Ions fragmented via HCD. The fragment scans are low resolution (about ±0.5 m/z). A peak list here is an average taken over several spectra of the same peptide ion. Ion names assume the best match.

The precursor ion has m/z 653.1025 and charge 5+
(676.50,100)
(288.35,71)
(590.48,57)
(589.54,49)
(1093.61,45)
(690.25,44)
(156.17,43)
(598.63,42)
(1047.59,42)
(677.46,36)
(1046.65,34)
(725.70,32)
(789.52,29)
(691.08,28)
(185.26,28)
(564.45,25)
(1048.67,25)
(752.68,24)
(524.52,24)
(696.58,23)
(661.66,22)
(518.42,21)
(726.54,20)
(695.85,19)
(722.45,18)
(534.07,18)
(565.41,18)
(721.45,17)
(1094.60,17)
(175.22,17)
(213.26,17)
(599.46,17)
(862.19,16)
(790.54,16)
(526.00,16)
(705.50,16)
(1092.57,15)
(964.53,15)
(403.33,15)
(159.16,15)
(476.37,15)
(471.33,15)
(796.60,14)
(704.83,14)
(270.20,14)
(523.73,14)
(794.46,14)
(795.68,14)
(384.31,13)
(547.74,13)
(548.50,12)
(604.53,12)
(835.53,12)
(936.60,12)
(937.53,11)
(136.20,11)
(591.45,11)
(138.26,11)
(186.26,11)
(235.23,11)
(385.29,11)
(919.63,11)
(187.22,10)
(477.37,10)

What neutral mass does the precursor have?
Multiplying (m/z − 1.00728) by 5 gives a neutral mass of 3260.476 Da.

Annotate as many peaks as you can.
175.22 y1, 288.35 y2, 403.33 y3, 518.42 y4, 589.54 y5, 676.50 y6, 789.52 y7, 936.60 y8, 471.33 b4, 794.46 b7, 604.53 b10^2, 661.66 b11^2, 235.23 a2, 136.20 immonium Y, 677.46 y6 13C, 790.54 y7 13C

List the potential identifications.
VYAHAHDYHINSISNNSDGETFISADDLR
Est. probability: 0.99
Alternatives: none in contention

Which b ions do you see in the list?
b4, b7, b10 and b11.

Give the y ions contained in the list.
y1, y2, y3, y4, y5, y6, y7 and y8.